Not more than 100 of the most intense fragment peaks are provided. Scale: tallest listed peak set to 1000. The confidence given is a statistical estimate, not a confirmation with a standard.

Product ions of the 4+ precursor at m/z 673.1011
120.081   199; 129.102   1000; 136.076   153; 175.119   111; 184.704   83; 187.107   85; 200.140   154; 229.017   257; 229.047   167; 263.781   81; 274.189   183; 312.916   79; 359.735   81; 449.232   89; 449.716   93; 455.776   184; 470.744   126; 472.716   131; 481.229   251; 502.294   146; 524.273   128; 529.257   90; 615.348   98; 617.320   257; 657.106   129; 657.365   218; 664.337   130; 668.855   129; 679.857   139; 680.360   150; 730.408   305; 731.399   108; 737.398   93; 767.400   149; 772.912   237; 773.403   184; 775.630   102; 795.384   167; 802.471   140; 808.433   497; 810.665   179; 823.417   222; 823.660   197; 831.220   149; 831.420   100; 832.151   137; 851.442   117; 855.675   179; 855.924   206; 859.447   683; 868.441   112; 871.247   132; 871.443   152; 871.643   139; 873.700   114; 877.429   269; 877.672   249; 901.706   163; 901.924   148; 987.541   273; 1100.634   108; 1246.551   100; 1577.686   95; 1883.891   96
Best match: KDRM(ox)VNSNLASVEELKEIDVEVR
Match confidence: high
Calculated mass: 2688.3752 Da
Precursor mass error: +0.0 ppm
Protein match: Pyruvate dehydrogenase E1 component subunit alpha, somatic form, mitochondrial (PDHA1, P08559)
Protein's organism: Homo sapiens
Observed mass: 2688.375 Da
Stretches of unproven order: K1-N8, S11-V12, V20-E21
Assignments: 175.119 [y1+], 274.189 [y2+], 502.294 [y4+], 617.320 [y5+], 730.408 [y6+], 859.447 [y7+], 987.541 [y8+], 1100.634 [y9+], 615.348 [y10++], 679.857 [y11++], 772.912 [y13++], 808.433 [y14++], 481.229 [b8++], 795.384 [b14++], 529.257 [b4-H2O+], 472.716 [b8-NH3++], 668.855 [parent-NH3++++], 680.360 [y11++ 13C]

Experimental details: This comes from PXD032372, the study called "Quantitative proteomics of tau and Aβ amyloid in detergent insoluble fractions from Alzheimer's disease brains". The biological material was derived from Homo sapiens. Experimental condition: material: frontal cortex; clinical group: Alzheimer's disease. The enzyme used for digestion was Lys-N. Instrument: Orbitrap Eclipse; fragmentation: HCD.